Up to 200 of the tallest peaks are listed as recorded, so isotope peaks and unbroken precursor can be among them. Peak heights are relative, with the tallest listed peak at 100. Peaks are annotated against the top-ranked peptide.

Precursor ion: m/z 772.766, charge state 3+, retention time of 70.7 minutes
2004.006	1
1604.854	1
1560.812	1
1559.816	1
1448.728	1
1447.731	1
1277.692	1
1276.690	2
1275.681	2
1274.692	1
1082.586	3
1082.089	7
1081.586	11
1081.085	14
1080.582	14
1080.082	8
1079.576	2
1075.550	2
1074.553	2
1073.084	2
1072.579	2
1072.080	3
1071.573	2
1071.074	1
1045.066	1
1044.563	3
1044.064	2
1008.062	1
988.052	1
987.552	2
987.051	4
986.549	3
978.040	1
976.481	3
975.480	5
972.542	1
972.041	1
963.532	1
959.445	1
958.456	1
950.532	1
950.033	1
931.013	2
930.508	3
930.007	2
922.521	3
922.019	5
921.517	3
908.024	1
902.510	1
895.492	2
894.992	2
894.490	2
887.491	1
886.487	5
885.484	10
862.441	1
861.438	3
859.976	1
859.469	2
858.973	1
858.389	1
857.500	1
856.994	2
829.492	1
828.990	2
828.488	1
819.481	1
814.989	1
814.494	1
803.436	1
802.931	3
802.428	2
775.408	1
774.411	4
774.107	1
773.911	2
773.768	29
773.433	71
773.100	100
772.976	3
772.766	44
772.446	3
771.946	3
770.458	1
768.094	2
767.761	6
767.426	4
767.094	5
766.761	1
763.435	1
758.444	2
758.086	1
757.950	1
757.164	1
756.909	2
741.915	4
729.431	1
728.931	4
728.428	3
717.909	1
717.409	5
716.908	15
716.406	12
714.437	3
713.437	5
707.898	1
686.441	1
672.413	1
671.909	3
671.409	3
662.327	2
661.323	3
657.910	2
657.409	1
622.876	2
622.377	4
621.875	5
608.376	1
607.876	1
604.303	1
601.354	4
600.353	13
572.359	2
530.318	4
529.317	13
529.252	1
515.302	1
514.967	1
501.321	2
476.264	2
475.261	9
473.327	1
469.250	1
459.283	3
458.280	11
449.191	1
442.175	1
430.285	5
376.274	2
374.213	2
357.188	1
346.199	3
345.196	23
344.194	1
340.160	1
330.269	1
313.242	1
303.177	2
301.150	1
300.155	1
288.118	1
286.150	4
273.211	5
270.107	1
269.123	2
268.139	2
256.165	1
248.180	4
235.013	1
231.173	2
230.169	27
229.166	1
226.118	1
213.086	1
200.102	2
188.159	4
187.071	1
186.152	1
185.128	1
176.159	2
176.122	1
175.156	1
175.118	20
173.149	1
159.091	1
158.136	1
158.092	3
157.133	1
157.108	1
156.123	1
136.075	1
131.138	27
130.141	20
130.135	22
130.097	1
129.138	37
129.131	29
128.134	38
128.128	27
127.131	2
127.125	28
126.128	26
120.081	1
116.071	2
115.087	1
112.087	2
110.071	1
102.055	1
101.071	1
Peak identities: 175.118 is y(1), 303.177 is y(2), 374.213 is y(3), 475.261 is y(4), 604.303 is y(5), 661.323 is y(6), 774.411 is y(7), 861.438 is y(8), 975.480 is y(9), 1074.553 is y(10), 716.406 is y(11)^2, 802.428 is y(13)^2, 858.973 is y(14)^2, 894.490 is y(15)^2, 930.007 is y(16)^2, 986.549 is y(17)^2, 345.196 is b(1), 458.280 is b(2), 529.317 is b(3), 600.353 is b(4), 713.437 is b(5), 770.458 is b(6), 885.484 is b(7), 621.875 is b(8)^2, 671.409 is b(9)^2, 728.428 is b(10)^2, 828.488 is b(12)^2, 856.994 is b(13)^2, 921.517 is b(14)^2, 972.041 is b(15)^2, 157.108 is y(1)-18, 158.092 is y(1)-17, 286.150 is y(2)-17, 357.188 is y(3)-17, 958.456 is y(9)-17, 707.898 is y(11)-17^2, 978.040 is y(17)-17^2, 763.435 is b(11)-17^2, 819.481 is b(12)-18^2, 963.532 is b(15)-17^2, 430.285 is a(2), 501.321 is a(3), 572.359 is a(4), 766.761 is p-18^3, 767.094 is p-17^3, 772.766 is p^3, 157.133 is internal LA-28, 185.128 is internal LA, 187.071 is internal GE, 200.102 is internal AQ, 256.165 is internal LAA, 270.107 is internal GET-18, 288.118 is internal GET, 300.155 is internal LGE, 301.150 is internal VNS, 101.071 is Imm-Q, 102.055 is Imm-E, 112.087 is Imm-R-17, 230.169 is cleaved tag, 126.128 is tag reporter, 127.125 is tag reporter, 127.131 is tag reporter, 128.128 is tag reporter, 128.134 is tag reporter, 129.131 is tag reporter, 129.138 is tag reporter, 130.135 is tag reporter, 130.141 is tag reporter, 131.138 is tag reporter, 176.122 is y(1) iso1, 231.173 is cleaved tag iso1, 346.199 is b(1) iso1, 459.283 is b(2) iso1, 476.264 is y(4) iso1, 530.318 is b(3) iso1, 601.354 is b(4) iso1, 622.377 is b(8)^2 iso1, 622.876 is b(8)^2 iso2, 662.327 is y(6) iso1, 671.909 is b(9)^2 iso1, 672.413 is b(9)^2 iso2, 714.437 is b(5) iso1, 716.908 is y(11)^2 iso1, 717.409 is y(11)^2 iso2, 717.909 is y(11)^2 iso3, 728.931 is b(10)^2 iso1, 729.431 is b(10)^2 iso2, 767.426 is p-17^3 iso1, 767.761 is p-17^3 iso2, 768.094 is p-17^3 iso3, 773.100 is p^3 iso1, 773.433 is p^3 iso2, 773.768 is p^3 iso3, 775.408 is y(7) iso1, 802.931 is y(13)^2 iso1, 803.436 is y(13)^2 iso2, 828.990 is b(12)^2 iso1, 829.492 is b(12)^2 iso2, 857.500 is b(13)^2 iso1, 859.469 is y(14)^2 iso1, 859.976 is y(14)^2 iso2, 862.441 is y(8) iso1, 886.487 is b(7) iso1, 887.491 is b(7) iso2, 894.992 is y(15)^2 iso1, 895.492 is y(15)^2 iso2, 922.019 is b(14)^2 iso1, 922.521 is b(14)^2 iso2, 930.508 is y(16)^2 iso1, 931.013 is y(16)^2 iso2, 972.542 is b(15)^2 iso1, 976.481 is y(9) iso1, 987.051 is y(17)^2 iso1, 987.552 is y(17)^2 iso2, 988.052 is y(17)^2 iso3, 1075.550 is y(10) iso1
First choice: (+229.16)-DLAALGDK(+229.16)VNSLGETAQR, 99%
Monoisotopic mass: 2315.2851 Da
Explained intensity: 83%
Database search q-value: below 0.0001
Protein match: Spectrin alpha chain, non-erythrocytic 1 (Sptan1, P16546)
Species: Mus musculus
Neutral mass: 2315.276 Da

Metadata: The sample originates from Mus musculus. Sample details: material: CD4+ T cell blasts; extract: streptavidin affinity purification; mixed: p110δ-AviTag vs control pull-down, unstimulated vs TCR-stimulated. Digestion protease: trypsin. MS/MS on Q Exactive Plus, fragmentation by HCD.